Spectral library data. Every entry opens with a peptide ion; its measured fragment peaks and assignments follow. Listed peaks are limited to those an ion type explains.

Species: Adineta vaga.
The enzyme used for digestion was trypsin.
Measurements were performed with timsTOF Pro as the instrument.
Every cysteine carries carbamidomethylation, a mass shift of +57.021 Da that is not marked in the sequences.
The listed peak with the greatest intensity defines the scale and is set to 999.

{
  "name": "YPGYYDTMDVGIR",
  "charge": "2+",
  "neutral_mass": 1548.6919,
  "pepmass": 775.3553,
  "msms": [
  {"mz": 261.123, "intensity": 33, "annotation": "b2"},
  {"mz": 318.145, "intensity": 92, "annotation": "b3"},
  {"mz": 444.296, "intensity": 57, "annotation": "y4"},
  {"mz": 453.215, "intensity": 113, "annotation": "a4"},
  {"mz": 481.209, "intensity": 73, "annotation": "b4"},
  {"mz": 559.322, "intensity": 44, "annotation": "y5"},
  {"mz": 596.236, "intensity": 60, "annotation": "PGYYD internal"},
  {"mz": 616.275, "intensity": 56, "annotation": "a5"},
  {"mz": 644.275, "intensity": 37, "annotation": "b5"},
  {"mz": 690.360, "intensity": 57, "annotation": "y6"},
  {"mz": 791.407, "intensity": 144, "annotation": "y7"},
  {"mz": 906.437, "intensity": 170, "annotation": "y8"},
  {"mz": 1069.497, "intensity": 212, "annotation": "y9"},
  {"mz": 1106.411, "intensity": 29, "annotation": "b9"},
  {"mz": 1232.559, "intensity": 32, "annotation": "y10"},
  {"mz": 1289.579, "intensity": 124, "annotation": "y11"},
  {"mz": 1386.638, "intensity": 569, "annotation": "y12"},
  {"mz": 1549.700, "intensity": 999, "annotation": "precursor"}
]
}
ID confidence: 99%

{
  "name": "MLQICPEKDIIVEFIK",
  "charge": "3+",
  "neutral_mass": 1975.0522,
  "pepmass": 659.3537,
  "msms": [
  {"mz": 373.192, "intensity": 224, "annotation": "b3"},
  {"mz": 407.273, "intensity": 104, "annotation": "y3"},
  {"mz": 544.328, "intensity": 75, "annotation": "y9-NH3++"},
  {"mz": 552.841, "intensity": 131, "annotation": "y9++"},
  {"mz": 635.377, "intensity": 387, "annotation": "y5"},
  {"mz": 646.315, "intensity": 99, "annotation": "b5"},
  {"mz": 665.887, "intensity": 394, "annotation": "y11++"},
  {"mz": 671.345, "intensity": 170, "annotation": "b11++"},
  {"mz": 748.460, "intensity": 608, "annotation": "y6"},
  {"mz": 802.443, "intensity": 398, "annotation": "y13++"},
  {"mz": 854.376, "intensity": 130, "annotation": "b7-H2O"},
  {"mz": 857.465, "intensity": 350, "annotation": "y14-H2O++"},
  {"mz": 861.536, "intensity": 195, "annotation": "y7"},
  {"mz": 1330.759, "intensity": 94, "annotation": "y11"},
  {"mz": 1341.687, "intensity": 347, "annotation": "b11"},
  {"mz": 1472.778, "intensity": 215, "annotation": "y12-H2O"},
  {"mz": 1490.796, "intensity": 981, "annotation": "y12"},
  {"mz": 1713.926, "intensity": 721, "annotation": "y14-H2O"},
  {"mz": 1731.937, "intensity": 999, "annotation": "y14"},
  {"mz": 1845.016, "intensity": 743, "annotation": "y15"}
]
}
ID confidence: 90%

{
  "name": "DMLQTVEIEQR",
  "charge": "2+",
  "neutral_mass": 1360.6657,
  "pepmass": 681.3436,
  "msms": [
  {"mz": 247.074, "intensity": 66, "annotation": "b2"},
  {"mz": 360.162, "intensity": 91, "annotation": "b3"},
  {"mz": 432.223, "intensity": 113, "annotation": "y3"},
  {"mz": 488.217, "intensity": 108, "annotation": "b4"},
  {"mz": 545.304, "intensity": 322, "annotation": "y4"},
  {"mz": 571.254, "intensity": 134, "annotation": "b5-H2O"},
  {"mz": 589.267, "intensity": 100, "annotation": "b5"},
  {"mz": 656.331, "intensity": 77, "annotation": "y5-H2O"},
  {"mz": 670.329, "intensity": 109, "annotation": "b6-H2O"},
  {"mz": 674.347, "intensity": 849, "annotation": "y5"},
  {"mz": 773.415, "intensity": 696, "annotation": "y6"},
  {"mz": 856.455, "intensity": 100, "annotation": "y7-H2O"},
  {"mz": 874.461, "intensity": 999, "annotation": "y7"},
  {"mz": 984.519, "intensity": 256, "annotation": "y8-H2O"},
  {"mz": 985.491, "intensity": 171, "annotation": "y8-NH3"},
  {"mz": 1002.523, "intensity": 434, "annotation": "y8"},
  {"mz": 1115.613, "intensity": 199, "annotation": "y9"},
  {"mz": 1361.678, "intensity": 507, "annotation": "precursor"}
]
}
ID confidence: 99%